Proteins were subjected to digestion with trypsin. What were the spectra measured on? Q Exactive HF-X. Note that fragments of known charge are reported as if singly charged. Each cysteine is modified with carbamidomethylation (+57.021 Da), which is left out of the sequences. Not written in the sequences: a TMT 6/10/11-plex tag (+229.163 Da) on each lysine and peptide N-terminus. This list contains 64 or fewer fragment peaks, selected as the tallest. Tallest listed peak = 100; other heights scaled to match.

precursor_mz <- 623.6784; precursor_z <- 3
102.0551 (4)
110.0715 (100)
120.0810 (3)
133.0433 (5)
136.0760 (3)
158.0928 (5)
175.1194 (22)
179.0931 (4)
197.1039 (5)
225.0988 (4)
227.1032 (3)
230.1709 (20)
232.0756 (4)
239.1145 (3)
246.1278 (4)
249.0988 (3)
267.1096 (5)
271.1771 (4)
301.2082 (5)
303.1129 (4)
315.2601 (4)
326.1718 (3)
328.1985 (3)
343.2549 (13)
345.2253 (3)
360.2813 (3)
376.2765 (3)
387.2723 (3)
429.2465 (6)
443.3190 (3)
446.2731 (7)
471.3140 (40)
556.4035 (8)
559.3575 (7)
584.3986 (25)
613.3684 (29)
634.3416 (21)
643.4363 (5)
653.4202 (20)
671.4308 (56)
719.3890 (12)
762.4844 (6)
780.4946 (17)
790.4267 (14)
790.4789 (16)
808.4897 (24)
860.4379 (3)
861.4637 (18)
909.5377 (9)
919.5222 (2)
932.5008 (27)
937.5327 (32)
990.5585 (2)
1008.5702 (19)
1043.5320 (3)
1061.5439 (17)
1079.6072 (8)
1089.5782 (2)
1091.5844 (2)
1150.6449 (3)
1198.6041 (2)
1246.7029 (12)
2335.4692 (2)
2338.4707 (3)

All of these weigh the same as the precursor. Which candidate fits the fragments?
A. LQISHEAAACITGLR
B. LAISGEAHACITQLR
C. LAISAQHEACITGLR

It's A: LQISHEAAACITGLR. b and y ions with a match: 19 for A, 8 for B and 9 for C.

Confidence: 0.99
Ion assignments: immonium E = 102.0551 | immonium H = 110.0715 | immonium C(cam) = 133.0433 | y1-NH3 = 158.0928 | y1 = 175.1194 | int SH-CO = 197.1039 | int SH = 225.0988 | cleaved tag = 230.1709 | int AC = 232.0756 | int HE-CO = 239.1145 | int HE-H2O = 249.0988 | int HE = 267.1096 | y2-NH3 = 271.1771 | int AAC = 303.1129 | a1 = 315.2601 | y3-NH3 = 328.1985 | b1 = 343.2549 | y3 = 345.2253 | y4-NH3 = 429.2465 | a2 = 443.3190 | y4 = 446.2731 | b2 = 471.3140 | a3 = 556.4035 | y5 = 559.3575 | b3 = 584.3986 | a4 = 643.4363 | b4-H2O = 653.4202 | b4 = 671.4308 | y6 = 719.3890 | a5 = 780.4946 | y7 = 790.4267 | b5-H2O = 790.4789 | b5 = 808.4897 | y8 = 861.4637 | a6 = 909.5377 | b6-H2O = 919.5222 | y9 = 932.5008 | b6 = 937.5327 | b7-H2O = 990.5585 | b7 = 1008.5702 | y10-H2O = 1043.5320 | y10 = 1061.5439 | b8 = 1079.6072 | b9 = 1150.6449 | y11 = 1198.6041